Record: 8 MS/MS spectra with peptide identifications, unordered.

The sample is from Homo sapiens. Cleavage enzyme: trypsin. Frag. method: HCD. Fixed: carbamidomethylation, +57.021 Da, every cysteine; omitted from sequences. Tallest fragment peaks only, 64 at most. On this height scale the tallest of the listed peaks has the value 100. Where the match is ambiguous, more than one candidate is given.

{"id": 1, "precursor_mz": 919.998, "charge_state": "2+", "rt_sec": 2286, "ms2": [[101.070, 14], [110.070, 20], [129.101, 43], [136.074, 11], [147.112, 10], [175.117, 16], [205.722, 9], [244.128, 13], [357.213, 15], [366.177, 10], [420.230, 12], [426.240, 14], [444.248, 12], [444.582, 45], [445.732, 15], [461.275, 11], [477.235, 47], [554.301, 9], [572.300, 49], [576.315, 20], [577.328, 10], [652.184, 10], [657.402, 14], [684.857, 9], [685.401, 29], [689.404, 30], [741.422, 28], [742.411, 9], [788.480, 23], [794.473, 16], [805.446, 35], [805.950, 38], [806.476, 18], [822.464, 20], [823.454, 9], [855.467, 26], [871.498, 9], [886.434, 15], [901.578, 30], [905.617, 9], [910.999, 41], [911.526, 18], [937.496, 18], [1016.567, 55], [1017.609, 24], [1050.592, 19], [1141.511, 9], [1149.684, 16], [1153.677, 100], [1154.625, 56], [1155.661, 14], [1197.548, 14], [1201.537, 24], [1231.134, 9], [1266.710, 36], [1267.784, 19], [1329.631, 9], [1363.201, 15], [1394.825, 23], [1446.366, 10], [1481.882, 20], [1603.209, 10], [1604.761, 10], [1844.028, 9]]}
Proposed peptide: LDKSQIHDIVLVGGSTR via the M+1 peak
Conf.: highly likely, 90%
Cleavages seen: 10 of 16
Labelled peaks: immonium Q = 101.070; immonium H = 110.070; y1 = 175.117; b3 = 357.213; internal IHD = 366.177; b4-18 = 426.240; b4 = 444.248; y5 = 477.235; b5-18 = 554.301; b5 = 572.300; y6 = 576.315; y11^2 = 577.328; b6 = 685.401; y7 = 689.404; y14^2 = 741.422; y15^2 = 805.446; y15^2 isotope = 805.950; b16-18^2 = 823.454; precursor-17^2 = 910.999; y10 = 1016.567; y12 = 1266.710

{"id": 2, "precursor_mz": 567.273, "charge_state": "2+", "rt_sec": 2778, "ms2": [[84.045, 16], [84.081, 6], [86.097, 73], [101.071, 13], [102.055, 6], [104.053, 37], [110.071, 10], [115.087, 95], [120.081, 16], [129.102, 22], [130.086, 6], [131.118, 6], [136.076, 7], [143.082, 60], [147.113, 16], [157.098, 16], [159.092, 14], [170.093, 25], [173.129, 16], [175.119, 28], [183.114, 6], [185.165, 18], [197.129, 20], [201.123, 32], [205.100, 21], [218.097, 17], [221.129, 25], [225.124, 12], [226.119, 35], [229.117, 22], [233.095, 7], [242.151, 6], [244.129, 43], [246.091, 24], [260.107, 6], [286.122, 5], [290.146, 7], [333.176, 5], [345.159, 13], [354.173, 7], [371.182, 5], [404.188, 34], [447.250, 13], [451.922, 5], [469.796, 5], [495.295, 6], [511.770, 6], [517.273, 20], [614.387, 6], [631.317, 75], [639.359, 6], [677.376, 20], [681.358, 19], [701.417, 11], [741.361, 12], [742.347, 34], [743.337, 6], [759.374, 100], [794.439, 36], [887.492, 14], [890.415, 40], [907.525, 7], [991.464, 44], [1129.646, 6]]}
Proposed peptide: [Carbamyl]-VTMQNLNDR
Conf.: almost certain, 99%
Cleavages seen: 8 of 8
Labelled peaks: immonium Q-17 = 84.045; immonium L/I = 86.097; immonium Q = 101.071; immonium M = 104.053; a1 = 115.087; b1 = 143.082; y1 = 175.119; internal TM-28 = 205.100; b2-18 = 226.119; internal TM = 233.095; b2 = 244.129; internal MQ = 260.107; y2 = 290.146; y6-18^2 = 371.182; y3 = 404.188; y4 = 517.273; y5 = 631.317; y6-18 = 741.361; y6-17 = 742.347; y6 = 759.374; y7 = 890.415; y8 = 991.464

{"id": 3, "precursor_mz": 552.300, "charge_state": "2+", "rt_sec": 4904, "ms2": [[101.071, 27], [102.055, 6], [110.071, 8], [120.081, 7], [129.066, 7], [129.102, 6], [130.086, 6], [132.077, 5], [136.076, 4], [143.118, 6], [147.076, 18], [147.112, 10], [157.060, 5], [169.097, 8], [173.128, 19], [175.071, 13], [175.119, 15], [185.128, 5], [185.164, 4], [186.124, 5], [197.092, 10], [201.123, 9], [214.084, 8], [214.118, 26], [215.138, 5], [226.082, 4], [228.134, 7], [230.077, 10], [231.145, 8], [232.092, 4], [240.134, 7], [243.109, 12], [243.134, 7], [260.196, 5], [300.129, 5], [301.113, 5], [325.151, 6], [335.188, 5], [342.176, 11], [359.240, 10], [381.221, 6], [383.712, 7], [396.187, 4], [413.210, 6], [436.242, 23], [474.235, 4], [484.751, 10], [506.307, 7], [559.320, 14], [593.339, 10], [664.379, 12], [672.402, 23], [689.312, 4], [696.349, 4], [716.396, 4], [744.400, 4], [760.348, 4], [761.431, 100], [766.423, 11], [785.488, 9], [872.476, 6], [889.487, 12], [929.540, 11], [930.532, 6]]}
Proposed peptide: VNQPASFAIR via the M+1 peak
Conf.: highly likely, 90%
Cleavages seen: 7 of 9
Labelled peaks: immonium Q = 101.071; immonium F = 120.081; internal PA = 169.097; y1 = 175.119; internal AI = 185.128; a2 = 186.124; b2-17 = 197.092; b2 = 214.118; internal NQ = 243.109; b3-17 = 325.151; b3 = 342.176; y3 = 359.240; y7^2 = 381.221; y8-18^2 = 436.242; internal PASFA = 474.235; y4 = 506.307; y5 = 593.339; y6 = 664.379; y7-17 = 744.400; y7 = 761.431; y8 = 889.487

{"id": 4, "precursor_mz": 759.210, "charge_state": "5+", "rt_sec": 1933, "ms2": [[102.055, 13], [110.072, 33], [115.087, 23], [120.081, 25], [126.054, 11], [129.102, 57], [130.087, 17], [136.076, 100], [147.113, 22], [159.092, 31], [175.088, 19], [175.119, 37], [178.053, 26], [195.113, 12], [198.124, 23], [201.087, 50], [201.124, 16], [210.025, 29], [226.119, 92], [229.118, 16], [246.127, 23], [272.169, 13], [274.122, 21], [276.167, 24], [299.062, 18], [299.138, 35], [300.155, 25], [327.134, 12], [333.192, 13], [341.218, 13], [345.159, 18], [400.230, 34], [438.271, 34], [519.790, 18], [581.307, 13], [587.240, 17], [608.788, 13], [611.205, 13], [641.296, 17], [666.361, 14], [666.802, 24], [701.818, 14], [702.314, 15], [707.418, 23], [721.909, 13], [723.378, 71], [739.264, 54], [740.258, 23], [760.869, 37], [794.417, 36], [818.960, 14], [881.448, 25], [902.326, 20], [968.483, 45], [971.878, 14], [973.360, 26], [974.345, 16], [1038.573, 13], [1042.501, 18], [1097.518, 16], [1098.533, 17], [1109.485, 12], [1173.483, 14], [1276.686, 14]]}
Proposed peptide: AEVEPQPQPEPTPVREEIKPPPPPLPPHPATPPPK via the M+1 peak
Conf.: highly likely, 90%
Cleavages seen: 8 of 34
Labelled peaks: immonium E = 102.055; immonium H = 110.072; y1-18 = 129.102; y1-17 = 130.087; y1 = 147.113; b2 = 201.087; b3 = 300.155; y3 = 341.218; y4 = 438.271; y10^2 = 519.790; y14^2 = 721.909; y16^2 = 818.960; y10 = 1038.573

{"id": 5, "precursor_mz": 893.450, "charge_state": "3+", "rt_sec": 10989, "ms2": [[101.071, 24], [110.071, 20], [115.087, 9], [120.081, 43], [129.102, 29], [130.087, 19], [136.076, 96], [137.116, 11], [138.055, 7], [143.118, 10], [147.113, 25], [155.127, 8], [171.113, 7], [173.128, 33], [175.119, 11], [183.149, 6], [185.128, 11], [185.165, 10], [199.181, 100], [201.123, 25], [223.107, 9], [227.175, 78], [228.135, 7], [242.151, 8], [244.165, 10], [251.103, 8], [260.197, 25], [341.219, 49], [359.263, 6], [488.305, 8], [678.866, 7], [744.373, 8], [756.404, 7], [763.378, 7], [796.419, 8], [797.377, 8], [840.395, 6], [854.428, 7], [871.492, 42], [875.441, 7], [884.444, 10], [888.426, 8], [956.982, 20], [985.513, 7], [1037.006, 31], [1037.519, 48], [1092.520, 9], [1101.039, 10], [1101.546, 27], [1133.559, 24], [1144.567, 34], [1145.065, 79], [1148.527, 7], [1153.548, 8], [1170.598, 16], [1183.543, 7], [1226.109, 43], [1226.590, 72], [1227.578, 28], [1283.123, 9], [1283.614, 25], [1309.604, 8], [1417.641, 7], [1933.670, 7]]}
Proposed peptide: ILYSQ[Deamidated]CGDVMRALGQNPTNAEVLK
Conf.: highly likely, 90%
Other candidates: ILYSQCGDVMRALGQNPTNAEVLK via the M+1 peak, less likely, 10%
Cleavages seen: 13 of 23
Labelled peaks for the first candidate: immonium Q = 101.071; y1-18 = 129.102; y1-17 = 130.087; immonium Y = 136.076; internal LG-28 = 143.118; y1 = 147.113; internal LG = 171.113; internal AL = 185.128; a2 = 199.181; internal YS-28 = 223.107; b2 = 227.175; internal ALG = 242.151; internal YS = 251.103; y2 = 260.197; y3 = 359.263; y4 = 488.305; y8 = 871.492; y18^2 = 956.982; y9 = 985.513; y19^2 = 1037.006; y20-18^2 = 1092.520; y20^2 = 1101.546; y21^2 = 1145.065; y11 = 1170.598; y22^2 = 1226.590; y23^2 = 1283.123; y23^2 isotope = 1283.614

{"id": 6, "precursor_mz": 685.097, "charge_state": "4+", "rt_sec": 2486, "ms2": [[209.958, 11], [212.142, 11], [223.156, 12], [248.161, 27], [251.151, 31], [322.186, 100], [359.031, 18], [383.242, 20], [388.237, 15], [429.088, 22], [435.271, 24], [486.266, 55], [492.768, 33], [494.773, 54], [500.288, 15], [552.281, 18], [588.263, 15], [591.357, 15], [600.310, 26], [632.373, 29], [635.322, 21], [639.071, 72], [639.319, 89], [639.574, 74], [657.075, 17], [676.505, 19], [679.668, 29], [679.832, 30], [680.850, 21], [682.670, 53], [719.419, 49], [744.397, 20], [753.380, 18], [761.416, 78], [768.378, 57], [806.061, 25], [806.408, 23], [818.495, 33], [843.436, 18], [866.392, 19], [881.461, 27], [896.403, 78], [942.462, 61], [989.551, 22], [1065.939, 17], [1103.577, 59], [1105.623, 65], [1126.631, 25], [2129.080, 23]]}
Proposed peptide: LAHLGVQVKGEDEEEN[Deamidated]NLEVRETK
Conf.: highly likely, 90%
Other candidates: LAHLGVQVKGEDEEENN[Deamidated]LEVRETK, less likely, 10%
Cleavages seen: 12 of 23
Labelled peaks for the first candidate: internal HL-28 = 223.156; y2 = 248.161; internal HL = 251.151; b3 = 322.186; b4 = 435.271; y8-17^2 = 486.266; y8^2 = 494.773; y9^2 = 552.281; b6 = 591.357; y5 = 632.373; precursor-17^4 = 680.850; b7 = 719.419; y6-17 = 744.397; b14^2 = 753.380; y6 = 761.416; y20^3 = 768.378; y21^3 = 806.061; b8 = 818.495; y15^2 = 896.403; y9 = 1103.577

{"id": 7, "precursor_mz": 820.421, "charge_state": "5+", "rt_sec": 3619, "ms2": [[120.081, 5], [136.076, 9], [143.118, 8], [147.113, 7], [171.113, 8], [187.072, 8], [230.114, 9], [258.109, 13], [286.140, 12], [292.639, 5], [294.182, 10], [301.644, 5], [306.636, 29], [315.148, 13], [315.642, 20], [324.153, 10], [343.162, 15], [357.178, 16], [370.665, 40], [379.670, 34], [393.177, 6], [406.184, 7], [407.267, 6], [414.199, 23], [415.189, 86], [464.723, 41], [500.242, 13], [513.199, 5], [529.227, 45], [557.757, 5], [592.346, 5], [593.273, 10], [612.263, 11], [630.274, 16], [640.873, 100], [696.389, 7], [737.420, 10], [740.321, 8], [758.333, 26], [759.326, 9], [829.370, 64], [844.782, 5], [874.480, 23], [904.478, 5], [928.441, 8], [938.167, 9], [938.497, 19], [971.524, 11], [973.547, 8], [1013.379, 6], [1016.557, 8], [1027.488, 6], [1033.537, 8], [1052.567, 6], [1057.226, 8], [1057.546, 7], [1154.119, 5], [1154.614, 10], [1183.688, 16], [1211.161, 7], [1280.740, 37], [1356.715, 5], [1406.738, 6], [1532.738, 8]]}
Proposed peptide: [Acetyl]-SGSAADTQAVADAVTYQLGFHSIELNEPPLVHTAASLFK
Conf.: highly likely, 85%
Cleavages seen: 12 of 38
Labelled peaks: immonium F = 120.081; immonium Y = 136.076; y1 = 147.113; b2 = 187.072; internal SAA = 230.114; internal AAD = 258.109; internal VAD = 286.140; y2 = 294.182; internal ELN = 357.178; internal TYQ = 393.177; y3 = 407.267; b6-18 = 513.199; y11^2 = 592.346; y12^2 = 640.873; y13-18^2 = 696.389; y7 = 737.420; y8 = 874.480; y24^3 = 904.478; y25^3 = 938.167; y25^3 isotope = 938.497; y9 = 973.547; y21^2 = 1154.119; y21^2 isotope = 1154.614; y11 = 1183.688; y12 = 1280.740; y25^2 = 1406.738

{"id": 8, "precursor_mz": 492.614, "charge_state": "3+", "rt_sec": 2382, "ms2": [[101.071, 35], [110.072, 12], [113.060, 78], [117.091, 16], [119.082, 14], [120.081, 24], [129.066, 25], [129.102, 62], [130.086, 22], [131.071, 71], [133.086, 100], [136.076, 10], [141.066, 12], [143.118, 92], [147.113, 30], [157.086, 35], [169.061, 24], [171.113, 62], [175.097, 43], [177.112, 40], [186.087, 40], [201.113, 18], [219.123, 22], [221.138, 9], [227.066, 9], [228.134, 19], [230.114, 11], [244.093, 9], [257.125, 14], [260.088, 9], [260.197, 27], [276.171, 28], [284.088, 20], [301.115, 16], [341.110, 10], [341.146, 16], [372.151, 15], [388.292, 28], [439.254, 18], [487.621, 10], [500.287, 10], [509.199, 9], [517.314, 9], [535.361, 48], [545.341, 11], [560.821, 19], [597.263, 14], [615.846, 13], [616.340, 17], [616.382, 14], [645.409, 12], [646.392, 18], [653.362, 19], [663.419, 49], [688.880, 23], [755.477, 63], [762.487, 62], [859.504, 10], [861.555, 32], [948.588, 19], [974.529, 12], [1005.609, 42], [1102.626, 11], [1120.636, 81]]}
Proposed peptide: VAGQDGSVVQFKIK
Conf.: almost certain, 99%
Cleavages seen: 13 of 13
Labelled peaks: immonium Q = 101.071; immonium F = 120.081; internal AG = 129.066; y1-18 = 129.102; y1-17 = 130.086; a2 = 143.118; y1 = 147.113; b2 = 171.113; internal GQ = 186.087; b3 = 228.134; internal QD = 244.093; internal AGQ = 257.125; internal DGS = 260.088; y2 = 260.197; internal FK = 276.171; internal GQD = 301.115; internal AGQD = 372.151; y3 = 388.292; internal QFKI = 517.314; y4 = 535.361; y10^2 = 560.821; b7-18 = 597.263; y11-18^2 = 615.846; y11-17^2 = 616.340; y5-17 = 646.392; y12^2 = 653.362; y5 = 663.419; y13^2 = 688.880; y6 = 762.487; y7 = 861.555; y8 = 948.588; y9 = 1005.609; y10-18 = 1102.626; y10 = 1120.636